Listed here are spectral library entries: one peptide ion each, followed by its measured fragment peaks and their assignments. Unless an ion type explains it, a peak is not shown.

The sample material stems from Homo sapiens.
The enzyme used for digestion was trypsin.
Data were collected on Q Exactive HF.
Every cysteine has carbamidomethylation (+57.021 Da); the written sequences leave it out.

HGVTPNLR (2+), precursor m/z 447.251
110.072;100.0% (imm H)
158.092;1.3% (y1-NH3)
167.093;6.0% (a2)
175.119;13.1% (y1)
195.088;25.8% (b2)
212.103;2.0% (internal PN)
266.162;1.1% (a3)
271.176;1.1% (y2-NH3)
276.145;9.1% (b3-H2O)
288.203;3.7% (y2)
294.155;4.9% (b3)
325.186;1.4% (internal PNL)
377.192;1.6% (b4-H2O)
395.203;1.1% (b4)
438.244;4.4% (precursor-H2O++)
482.273;6.4% (y4-NH3)
499.299;10.2% (y4)
583.320;1.4% (y5-NH3)
600.347;11.2% (y5)
699.418;13.2% (y6)
739.413;1.9% (y7-NH3)
756.436;55.4% (y7)
Posterior probability: 99%

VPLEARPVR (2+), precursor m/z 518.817
158.093;3.7% (y1-NH3)
169.133;12.3% (a2)
175.119;52.1% (y1)
176.120;2.7% (y1 M+1)
183.150;22.9% (internal PL-CO)
197.128;14.2% (b2)
211.144;8.4% (internal PL)
299.694;28.3% (y5++)
340.188;8.9% (internal PLE)
371.240;13.0% (y3)
460.281;2.1% (y8-H2O++)
460.767;35.8% (y8-NH3++)
469.282;100.0% (y8++)
509.806;4.6% (precursor-H2O++)
510.307;19.7% (precursor-NH3++)
581.350;12.2% (y5-NH3)
598.376;8.5% (y5)
666.402;2.3% (b6)
710.395;26.1% (y6-NH3)
823.479;22.5% (y7-NH3)
834.516;12.9% (a8)
840.497;4.3% (y7)
862.506;4.1% (b8)
920.520;3.5% (y8-NH3)
937.561;3.4% (y8)
Posterior probability: 95%

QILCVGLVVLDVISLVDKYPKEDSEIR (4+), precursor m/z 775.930
133.043;22.4% (imm C(cam))
175.119;14.1% (y1)
183.113;10.6% (internal IS-H2O)
185.166;17.5% (internal LV-CO)
201.124;13.4% (internal IS)
213.159;14.1% (internal LV)
214.155;70.9% (a2)
232.111;33.9% (internal CV-CO)
242.150;26.9% (b2)
244.129;13.1% (y4-NH3++)
260.106;11.9% (internal CV)
270.181;36.7% (internal VGL)
274.122;24.8% (internal LC)
288.203;44.9% (y2)
300.191;12.8% (internal VIS)
317.128;22.5% (internal CVG)
328.187;52.8% (internal VLD)
338.206;17.2% (b3-NH3)
355.231;17.7% (b3)
369.250;15.2% (internal VGLV)
415.216;15.3% (internal DVIS)
427.255;13.8% (internal VVLD)
430.212;13.7% (y7-NH3++)
504.277;43.5% (y4)
619.310;12.7% (y5)
632.831;22.0% (y10++)
653.341;15.5% (b6-H2O)
654.331;11.0% (b6-NH3)
671.352;12.6% (b6)
690.342;12.4% (y11++)
739.872;29.6% (y12++)
766.428;30.8% (b7-H2O)
784.438;25.9% (b7)
796.420;23.1% (y13++)
839.934;88.9% (y14++)
865.495;37.8% (b8-H2O)
883.502;21.9% (b8)
896.479;69.0% (y15++)
946.010;39.7% (y16++)
964.567;22.6% (b9-H2O)
973.493;100.0% (y8)
1003.525;81.7% (y17++)
1060.068;70.6% (y18++)
1109.601;59.9% (y19++)
1136.556;49.8% (y9)
1244.188;28.7% (y22++)
1264.647;20.0% (y10)
1379.681;34.4% (y11)
1478.756;18.3% (y12)
Posterior probability: 99%

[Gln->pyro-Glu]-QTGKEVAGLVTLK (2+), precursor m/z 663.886
101.072;5.7% (imm Q)
129.102;100.0% (y1-H2O)
130.087;27.4% (y1-NH3)
147.113;37.1% (y1)
260.195;9.2% (y2)
361.245;25.2% (y3)
509.235;13.1% (b5-H2O)
527.244;29.1% (b5)
630.416;11.3% (y6)
654.878;7.9% (precursor-H2O++)
701.451;13.1% (y7)
800.524;27.3% (y8)
867.448;12.7% (b9)
929.559;11.3% (y9)
Posterior probability: 99%